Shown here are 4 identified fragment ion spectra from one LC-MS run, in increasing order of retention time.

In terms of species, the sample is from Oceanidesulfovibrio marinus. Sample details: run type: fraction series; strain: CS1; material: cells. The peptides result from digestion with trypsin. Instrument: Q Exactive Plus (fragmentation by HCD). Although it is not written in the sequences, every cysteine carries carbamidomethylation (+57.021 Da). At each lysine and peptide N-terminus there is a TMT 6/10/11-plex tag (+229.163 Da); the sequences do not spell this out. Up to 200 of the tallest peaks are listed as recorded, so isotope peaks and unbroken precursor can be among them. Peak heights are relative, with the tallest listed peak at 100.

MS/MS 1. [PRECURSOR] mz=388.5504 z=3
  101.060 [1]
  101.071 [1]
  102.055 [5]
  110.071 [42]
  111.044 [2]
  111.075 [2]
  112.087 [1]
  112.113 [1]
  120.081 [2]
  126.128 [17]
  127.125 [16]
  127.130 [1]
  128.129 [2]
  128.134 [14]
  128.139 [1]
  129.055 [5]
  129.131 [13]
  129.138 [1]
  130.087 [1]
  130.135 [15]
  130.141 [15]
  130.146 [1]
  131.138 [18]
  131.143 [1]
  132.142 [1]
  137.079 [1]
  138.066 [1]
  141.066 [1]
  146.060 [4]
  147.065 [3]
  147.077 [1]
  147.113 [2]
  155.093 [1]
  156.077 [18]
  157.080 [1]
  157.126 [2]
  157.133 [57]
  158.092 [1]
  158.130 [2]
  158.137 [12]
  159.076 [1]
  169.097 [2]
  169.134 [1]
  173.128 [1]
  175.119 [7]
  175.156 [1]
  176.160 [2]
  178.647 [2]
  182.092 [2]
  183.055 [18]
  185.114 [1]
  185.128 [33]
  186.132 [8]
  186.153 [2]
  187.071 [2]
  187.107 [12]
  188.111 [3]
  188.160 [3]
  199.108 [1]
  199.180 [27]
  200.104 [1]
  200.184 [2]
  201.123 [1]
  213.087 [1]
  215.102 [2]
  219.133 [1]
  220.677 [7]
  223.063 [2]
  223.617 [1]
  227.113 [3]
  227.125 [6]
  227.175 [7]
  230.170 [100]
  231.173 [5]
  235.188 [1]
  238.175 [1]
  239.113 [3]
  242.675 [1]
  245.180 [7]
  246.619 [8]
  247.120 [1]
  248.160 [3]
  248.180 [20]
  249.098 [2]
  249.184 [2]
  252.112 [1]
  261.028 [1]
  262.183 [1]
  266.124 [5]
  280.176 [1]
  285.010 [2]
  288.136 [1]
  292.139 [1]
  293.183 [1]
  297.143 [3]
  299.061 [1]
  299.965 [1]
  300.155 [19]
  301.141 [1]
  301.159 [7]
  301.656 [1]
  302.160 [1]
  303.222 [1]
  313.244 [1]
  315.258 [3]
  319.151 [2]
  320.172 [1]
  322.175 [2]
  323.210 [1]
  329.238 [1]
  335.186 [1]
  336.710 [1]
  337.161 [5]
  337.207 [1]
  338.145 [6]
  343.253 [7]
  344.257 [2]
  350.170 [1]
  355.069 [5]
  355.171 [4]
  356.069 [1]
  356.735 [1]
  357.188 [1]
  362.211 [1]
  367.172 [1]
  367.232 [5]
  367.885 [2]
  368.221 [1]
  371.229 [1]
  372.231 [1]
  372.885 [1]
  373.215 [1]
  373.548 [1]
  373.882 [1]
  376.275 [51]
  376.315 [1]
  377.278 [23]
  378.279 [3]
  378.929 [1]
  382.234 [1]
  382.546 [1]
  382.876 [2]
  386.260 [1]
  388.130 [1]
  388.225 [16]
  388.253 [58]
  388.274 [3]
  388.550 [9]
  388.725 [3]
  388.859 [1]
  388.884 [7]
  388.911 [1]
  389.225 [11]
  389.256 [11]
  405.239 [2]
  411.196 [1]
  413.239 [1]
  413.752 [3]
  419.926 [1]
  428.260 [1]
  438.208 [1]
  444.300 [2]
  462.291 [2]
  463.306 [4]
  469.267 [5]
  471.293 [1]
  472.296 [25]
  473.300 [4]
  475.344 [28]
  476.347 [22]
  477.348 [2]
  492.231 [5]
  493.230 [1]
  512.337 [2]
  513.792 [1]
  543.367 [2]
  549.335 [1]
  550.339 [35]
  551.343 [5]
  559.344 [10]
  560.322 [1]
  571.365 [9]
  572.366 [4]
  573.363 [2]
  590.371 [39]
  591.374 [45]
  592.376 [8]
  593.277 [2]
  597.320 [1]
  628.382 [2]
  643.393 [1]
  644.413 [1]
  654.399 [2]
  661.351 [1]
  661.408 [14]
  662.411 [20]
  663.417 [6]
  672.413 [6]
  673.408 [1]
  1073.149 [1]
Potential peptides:
  IEVTHQAH - high
Calculated mass: 1162.6298 Da; Backbone bonds with an ion: 7 of 7; Order taken from the database: none
Peak assignments:
  156.077 y1
  227.113 y2
  355.171 y3
  492.231 y4
  246.619 y4^2
  593.277 y5
  297.143 y5^2
  411.196 y7^2
  343.253 b1
  472.296 b2
  571.365 b3
  672.413 b4
  405.239 b5^2
  469.267 b6^2
  138.066 y1-18
  337.161 y3-18
  338.145 y3-17
  288.136 y5-18^2
  654.399 b4-18
  315.258 a1
  444.300 a2
  543.367 a3
  644.413 a4
  382.546 prec-18^3
  382.876 prec-17^3
  388.550 prec^3
  101.071 imm. Q
  102.055 imm. E
  110.071 imm. H
  230.170 cleaved tag
  126.128 tag reporter
  127.125 tag reporter
  127.130 tag reporter
  128.129 tag reporter
  128.134 tag reporter
  128.139 tag reporter
  129.131 tag reporter
  129.138 tag reporter
  130.135 tag reporter
  130.141 tag reporter
  130.146 tag reporter
  131.138 tag reporter
  131.143 tag reporter
  111.075 imm. H isotope
  132.142 tag reporter isotope
  157.080 y1 isotope
  231.173 cleaved tag isotope
  247.120 y4^2 isotope
  344.257 b1 isotope
  388.884 prec^3 isotope
  473.300 b2 isotope
  493.230 y4 isotope
  572.366 b3 isotope

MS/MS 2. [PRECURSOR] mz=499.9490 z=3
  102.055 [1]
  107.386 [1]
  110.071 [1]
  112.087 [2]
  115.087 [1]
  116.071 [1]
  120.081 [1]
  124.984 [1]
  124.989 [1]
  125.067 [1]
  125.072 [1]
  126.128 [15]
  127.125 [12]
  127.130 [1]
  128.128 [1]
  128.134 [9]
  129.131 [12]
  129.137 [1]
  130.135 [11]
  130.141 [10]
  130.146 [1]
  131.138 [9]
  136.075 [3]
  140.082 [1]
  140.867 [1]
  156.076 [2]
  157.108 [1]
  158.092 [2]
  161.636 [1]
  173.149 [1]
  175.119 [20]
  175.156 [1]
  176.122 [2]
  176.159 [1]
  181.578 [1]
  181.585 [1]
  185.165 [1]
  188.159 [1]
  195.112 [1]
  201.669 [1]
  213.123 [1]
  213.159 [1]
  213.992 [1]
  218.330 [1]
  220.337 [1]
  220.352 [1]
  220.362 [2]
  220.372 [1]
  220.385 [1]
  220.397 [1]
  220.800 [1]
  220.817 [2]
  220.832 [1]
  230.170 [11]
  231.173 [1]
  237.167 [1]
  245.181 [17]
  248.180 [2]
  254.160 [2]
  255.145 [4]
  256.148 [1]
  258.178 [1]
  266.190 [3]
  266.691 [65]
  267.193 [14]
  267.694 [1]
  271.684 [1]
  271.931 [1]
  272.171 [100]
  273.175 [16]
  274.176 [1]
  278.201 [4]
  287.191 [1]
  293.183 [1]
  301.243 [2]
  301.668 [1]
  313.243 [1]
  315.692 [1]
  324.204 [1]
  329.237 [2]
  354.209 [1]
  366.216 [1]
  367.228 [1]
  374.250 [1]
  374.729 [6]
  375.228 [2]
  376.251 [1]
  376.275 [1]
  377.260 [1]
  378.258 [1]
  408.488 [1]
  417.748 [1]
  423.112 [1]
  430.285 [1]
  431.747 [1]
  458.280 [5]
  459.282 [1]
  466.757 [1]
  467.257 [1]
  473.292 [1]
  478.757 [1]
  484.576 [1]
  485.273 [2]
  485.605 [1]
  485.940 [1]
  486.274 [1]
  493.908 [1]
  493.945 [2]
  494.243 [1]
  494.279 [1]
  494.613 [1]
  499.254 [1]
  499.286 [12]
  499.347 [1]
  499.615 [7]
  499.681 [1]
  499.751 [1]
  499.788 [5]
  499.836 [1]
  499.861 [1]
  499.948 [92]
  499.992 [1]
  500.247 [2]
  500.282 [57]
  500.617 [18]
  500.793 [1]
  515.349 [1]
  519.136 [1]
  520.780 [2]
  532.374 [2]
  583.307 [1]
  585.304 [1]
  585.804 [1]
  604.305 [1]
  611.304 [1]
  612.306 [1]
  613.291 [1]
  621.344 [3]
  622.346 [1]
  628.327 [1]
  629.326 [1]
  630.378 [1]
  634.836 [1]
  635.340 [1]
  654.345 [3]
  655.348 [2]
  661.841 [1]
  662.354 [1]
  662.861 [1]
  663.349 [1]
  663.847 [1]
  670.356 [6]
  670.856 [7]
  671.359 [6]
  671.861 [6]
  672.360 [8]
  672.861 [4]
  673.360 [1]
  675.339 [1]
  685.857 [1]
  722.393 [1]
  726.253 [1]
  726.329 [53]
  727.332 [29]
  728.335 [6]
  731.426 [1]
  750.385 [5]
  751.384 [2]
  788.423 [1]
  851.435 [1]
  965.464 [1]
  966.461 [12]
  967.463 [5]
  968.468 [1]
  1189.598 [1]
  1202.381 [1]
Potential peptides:
  VEYETDKR - high
Calculated mass: 1496.8241 Da; Backbone bonds with an ion: 7 of 7; Order taken from the database: none
Peak assignments:
  175.119 y1
  532.374 y2
  266.691 y2^2
  324.204 y3^2
  374.729 y4^2
  520.780 y6^2
  585.304 y7^2
  329.237 b1
  458.280 b2
  621.344 b3
  750.385 b4
  851.435 b5
  966.461 b6
  157.108 y1-18
  158.092 y1-17
  515.349 y2-17
  258.178 y2-17^2
  630.378 y3-17
  315.692 y3-17^2
  731.426 y4-17
  366.216 y4-17^2
  301.243 a1
  430.285 a2
  722.393 a4
  493.945 prec-18^3
  499.948 prec^3
  102.055 imm. E
  112.087 imm. R-17
  136.075 imm. Y
  230.170 cleaved tag
  126.128 tag reporter
  127.125 tag reporter
  127.130 tag reporter
  128.128 tag reporter
  128.134 tag reporter
  129.131 tag reporter
  129.137 tag reporter
  130.135 tag reporter
  130.141 tag reporter
  130.146 tag reporter
  131.138 tag reporter
  176.122 y1 isotope
  231.173 cleaved tag isotope
  267.193 y2^2 isotope
  267.694 y2^2 2nd isotope
  375.228 y4^2 isotope
  459.282 b2 isotope
  494.279 prec-18^3 isotope
  494.613 prec-18^3 2nd isotope
  500.282 prec^3 isotope
  500.617 prec^3 2nd isotope
  585.804 y7^2 isotope
  622.346 b3 isotope
  751.384 b4 isotope
  967.463 b6 isotope
  968.468 b6 2nd isotope

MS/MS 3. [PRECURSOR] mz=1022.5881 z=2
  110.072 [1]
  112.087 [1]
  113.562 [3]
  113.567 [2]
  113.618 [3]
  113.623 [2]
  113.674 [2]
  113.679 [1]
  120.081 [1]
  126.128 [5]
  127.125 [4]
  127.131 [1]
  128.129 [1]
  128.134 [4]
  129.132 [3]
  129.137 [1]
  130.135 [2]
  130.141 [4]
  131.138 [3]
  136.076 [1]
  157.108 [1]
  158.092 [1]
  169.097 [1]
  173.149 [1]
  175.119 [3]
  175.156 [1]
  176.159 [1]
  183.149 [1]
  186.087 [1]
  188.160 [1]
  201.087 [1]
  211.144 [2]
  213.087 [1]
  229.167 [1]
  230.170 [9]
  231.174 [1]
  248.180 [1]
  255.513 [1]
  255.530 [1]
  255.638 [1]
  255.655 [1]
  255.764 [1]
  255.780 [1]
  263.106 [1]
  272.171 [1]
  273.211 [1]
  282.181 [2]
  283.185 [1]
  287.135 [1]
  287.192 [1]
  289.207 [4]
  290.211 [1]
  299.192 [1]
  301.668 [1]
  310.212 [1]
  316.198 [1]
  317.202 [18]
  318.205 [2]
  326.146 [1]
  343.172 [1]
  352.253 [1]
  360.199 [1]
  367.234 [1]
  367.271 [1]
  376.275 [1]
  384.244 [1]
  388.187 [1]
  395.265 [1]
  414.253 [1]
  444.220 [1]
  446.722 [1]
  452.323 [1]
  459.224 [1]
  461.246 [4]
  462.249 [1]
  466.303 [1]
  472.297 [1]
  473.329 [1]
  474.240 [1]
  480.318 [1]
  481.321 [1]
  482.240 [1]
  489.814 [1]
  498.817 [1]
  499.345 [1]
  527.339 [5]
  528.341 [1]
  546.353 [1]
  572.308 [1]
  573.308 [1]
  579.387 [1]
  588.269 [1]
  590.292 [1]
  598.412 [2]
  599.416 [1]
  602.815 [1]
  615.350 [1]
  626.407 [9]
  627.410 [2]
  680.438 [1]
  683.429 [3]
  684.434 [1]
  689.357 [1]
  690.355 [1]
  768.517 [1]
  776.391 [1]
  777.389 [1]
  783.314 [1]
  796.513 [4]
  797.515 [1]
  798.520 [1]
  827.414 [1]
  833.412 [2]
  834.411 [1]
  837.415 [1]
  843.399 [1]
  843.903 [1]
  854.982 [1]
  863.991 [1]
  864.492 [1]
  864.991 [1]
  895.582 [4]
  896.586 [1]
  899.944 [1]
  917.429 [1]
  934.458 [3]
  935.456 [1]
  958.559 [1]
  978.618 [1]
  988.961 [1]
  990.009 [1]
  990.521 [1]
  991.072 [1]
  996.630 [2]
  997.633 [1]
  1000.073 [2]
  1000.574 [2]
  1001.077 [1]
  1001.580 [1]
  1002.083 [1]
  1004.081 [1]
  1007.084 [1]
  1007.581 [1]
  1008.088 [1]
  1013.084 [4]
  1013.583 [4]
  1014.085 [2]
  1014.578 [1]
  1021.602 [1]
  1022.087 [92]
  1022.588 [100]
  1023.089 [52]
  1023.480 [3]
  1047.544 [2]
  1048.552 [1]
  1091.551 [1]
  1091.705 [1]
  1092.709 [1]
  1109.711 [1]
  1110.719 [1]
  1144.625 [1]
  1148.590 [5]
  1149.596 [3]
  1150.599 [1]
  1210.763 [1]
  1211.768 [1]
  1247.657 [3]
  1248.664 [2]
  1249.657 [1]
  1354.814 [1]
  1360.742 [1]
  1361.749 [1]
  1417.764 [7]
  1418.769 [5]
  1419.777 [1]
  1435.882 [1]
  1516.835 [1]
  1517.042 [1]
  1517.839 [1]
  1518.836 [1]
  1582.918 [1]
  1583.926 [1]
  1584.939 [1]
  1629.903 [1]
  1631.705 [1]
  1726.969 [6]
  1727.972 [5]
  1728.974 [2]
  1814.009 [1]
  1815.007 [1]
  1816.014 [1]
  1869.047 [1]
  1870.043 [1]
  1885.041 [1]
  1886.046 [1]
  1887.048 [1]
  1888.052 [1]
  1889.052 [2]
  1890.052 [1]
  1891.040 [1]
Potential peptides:
  SPLVGLVTLTGSVETGQR picked at isotope +1 - high
Calculated mass: 2042.1575 Da; Backbone bonds with an ion: 16 of 17; Order taken from the database: G16-Q17
Peak assignments:
  175.119 y1
  360.199 y3
  461.246 y4
  590.292 y5
  689.357 y6
  776.391 y7
  833.412 y8
  934.458 y9
  1047.544 y10
  1148.590 y11
  1247.657 y12
  1360.742 y13
  1417.764 y14
  1516.835 y15
  1629.903 y16
  1726.969 y17
  863.991 y17^2
  317.202 b1
  414.253 b2
  527.339 b3
  626.407 b4
  683.429 b5
  796.513 b6
  895.582 b7
  996.630 b8
  1109.711 b9
  1210.763 b10
  1354.814 b12
  1582.918 b14
  1869.047 b17
  157.108 y1-18
  158.092 y1-17
  343.172 y3-17
  444.220 y4-17
  917.429 y9-17
  459.224 y9-17^2
  854.982 y17-18^2
  978.618 b8-18
  1091.705 b9-18
  1435.882 b13-18
  289.207 a1
  499.345 a3
  598.412 a4
  768.517 a6
  1013.084 prec-18^2
  1022.087 prec^2
  183.149 int(PL-28)
  186.087 int(GQ)
  211.144 int(PL)
  287.135 int(TGQ)
  310.212 int(PLV)
  367.234 int(PLVG)
  480.318 int(PLVGL)
  579.387 int(PLVGLV)
  112.087 imm. R-17
  230.170 cleaved tag
  126.128 tag reporter
  127.125 tag reporter
  127.131 tag reporter
  128.129 tag reporter
  128.134 tag reporter
  129.132 tag reporter
  129.137 tag reporter
  130.135 tag reporter
  130.141 tag reporter
  131.138 tag reporter
  231.174 cleaved tag isotope
  290.211 a1 isotope
  318.205 b1 isotope
  462.249 y4 isotope
  481.321 int(PLVGL) isotope
  528.341 b3 isotope
  599.416 a4 isotope
  627.410 b4 isotope
  684.434 b5 isotope
  690.355 y6 isotope
  777.389 y7 isotope
  797.515 b6 isotope
  798.520 b6 2nd isotope
  834.411 y8 isotope
  864.492 y17^2 isotope
  864.991 y17^2 2nd isotope
  896.586 b7 isotope
  935.456 y9 isotope
  997.633 b8 isotope
  1013.583 prec-18^2 isotope
  1014.085 prec-18^2 2nd isotope
  1014.578 prec-18^2 3rd isotope
  1022.588 prec^2 isotope
  1023.089 prec^2 2nd isotope
  1048.552 y10 isotope
  1092.709 b9-18 isotope
  1110.719 b9 isotope
  1149.596 y11 isotope
  1150.599 y11 2nd isotope
  1211.768 b10 isotope
  1248.664 y12 isotope
  1249.657 y12 2nd isotope
  1361.749 y13 isotope
  1418.769 y14 isotope
  1419.777 y14 2nd isotope
  1517.839 y15 isotope
  1518.836 y15 2nd isotope
  1583.926 b14 isotope
  1584.939 b14 2nd isotope
  1727.972 y17 isotope
  1728.974 y17 2nd isotope
  1870.043 b17 isotope

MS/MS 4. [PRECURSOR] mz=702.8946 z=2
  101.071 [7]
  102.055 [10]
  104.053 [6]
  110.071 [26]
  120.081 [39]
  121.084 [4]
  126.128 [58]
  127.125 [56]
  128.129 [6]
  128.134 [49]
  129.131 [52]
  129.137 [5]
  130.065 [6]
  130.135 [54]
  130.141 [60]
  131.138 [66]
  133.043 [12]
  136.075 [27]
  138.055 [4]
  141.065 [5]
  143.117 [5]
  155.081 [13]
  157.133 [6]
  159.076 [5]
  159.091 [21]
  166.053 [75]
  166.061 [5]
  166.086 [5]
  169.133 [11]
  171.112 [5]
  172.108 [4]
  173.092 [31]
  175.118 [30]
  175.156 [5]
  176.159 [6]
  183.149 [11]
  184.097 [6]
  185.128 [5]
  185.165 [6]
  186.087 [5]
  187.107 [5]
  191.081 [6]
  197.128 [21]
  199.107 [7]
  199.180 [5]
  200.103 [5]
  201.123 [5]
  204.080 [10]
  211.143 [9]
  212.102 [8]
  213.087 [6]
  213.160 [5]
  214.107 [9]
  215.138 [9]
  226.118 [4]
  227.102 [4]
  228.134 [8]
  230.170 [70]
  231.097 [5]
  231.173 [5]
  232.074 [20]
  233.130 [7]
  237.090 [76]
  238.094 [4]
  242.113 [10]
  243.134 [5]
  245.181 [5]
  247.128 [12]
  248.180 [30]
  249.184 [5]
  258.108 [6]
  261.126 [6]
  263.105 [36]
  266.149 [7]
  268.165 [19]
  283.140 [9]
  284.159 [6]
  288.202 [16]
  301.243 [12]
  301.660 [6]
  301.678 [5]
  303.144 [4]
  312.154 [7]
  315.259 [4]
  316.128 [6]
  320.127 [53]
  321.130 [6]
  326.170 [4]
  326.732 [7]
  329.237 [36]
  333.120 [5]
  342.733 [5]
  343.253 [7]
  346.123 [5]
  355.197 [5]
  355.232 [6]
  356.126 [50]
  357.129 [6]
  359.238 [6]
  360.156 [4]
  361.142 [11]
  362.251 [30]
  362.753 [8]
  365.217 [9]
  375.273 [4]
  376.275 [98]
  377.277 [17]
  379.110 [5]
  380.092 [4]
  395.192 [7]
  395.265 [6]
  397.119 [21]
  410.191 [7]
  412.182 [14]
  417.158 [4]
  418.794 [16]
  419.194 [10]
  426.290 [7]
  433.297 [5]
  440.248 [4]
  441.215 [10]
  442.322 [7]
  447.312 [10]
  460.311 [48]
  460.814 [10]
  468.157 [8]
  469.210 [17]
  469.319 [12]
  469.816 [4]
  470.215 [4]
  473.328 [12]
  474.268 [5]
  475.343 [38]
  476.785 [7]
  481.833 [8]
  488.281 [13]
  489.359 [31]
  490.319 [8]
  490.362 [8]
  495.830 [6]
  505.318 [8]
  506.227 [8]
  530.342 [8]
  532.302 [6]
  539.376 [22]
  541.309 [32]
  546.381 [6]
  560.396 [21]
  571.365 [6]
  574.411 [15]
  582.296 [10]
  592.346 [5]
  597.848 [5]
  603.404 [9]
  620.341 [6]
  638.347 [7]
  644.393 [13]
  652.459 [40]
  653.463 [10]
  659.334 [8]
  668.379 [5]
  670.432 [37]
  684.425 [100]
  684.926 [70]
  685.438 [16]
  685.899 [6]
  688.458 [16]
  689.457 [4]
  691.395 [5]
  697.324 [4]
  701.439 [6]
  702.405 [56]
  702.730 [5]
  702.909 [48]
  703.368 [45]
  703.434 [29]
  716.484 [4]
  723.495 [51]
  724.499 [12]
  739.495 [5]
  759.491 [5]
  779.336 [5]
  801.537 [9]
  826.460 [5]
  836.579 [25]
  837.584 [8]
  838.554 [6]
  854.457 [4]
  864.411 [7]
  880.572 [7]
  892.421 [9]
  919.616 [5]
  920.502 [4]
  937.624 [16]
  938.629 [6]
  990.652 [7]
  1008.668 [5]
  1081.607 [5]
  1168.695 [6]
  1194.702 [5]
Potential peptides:
  VPIIALTACAM(ox) - high
Calculated mass: 1403.7719 Da; Backbone bonds with an ion: 10 of 10; Order taken from the database: none
Peak assignments:
  166.053 y1
  237.090 y2
  397.119 y3
  468.157 y4
  329.237 b1
  426.290 b2
  539.376 b3
  652.459 b4
  723.495 b5
  836.579 b6
  937.624 b7
  1008.668 b8
  1168.695 b9
  102.055 y1-64
  173.092 y2-64
  333.120 y3-64
  379.110 y3-18
  919.616 b7-18
  990.652 b8-18
  301.243 a1
  395.265 int(PIIA)
  104.053 imm. M
  133.043 imm. C(cam)
  230.170 cleaved tag
  126.128 tag reporter
  127.125 tag reporter
  128.129 tag reporter
  128.134 tag reporter
  129.131 tag reporter
  129.137 tag reporter
  130.135 tag reporter
  130.141 tag reporter
  131.138 tag reporter
  231.173 cleaved tag isotope
  238.094 y2 isotope
  653.463 b4 isotope
  724.499 b5 isotope
  837.584 b6 isotope
  938.629 b7 isotope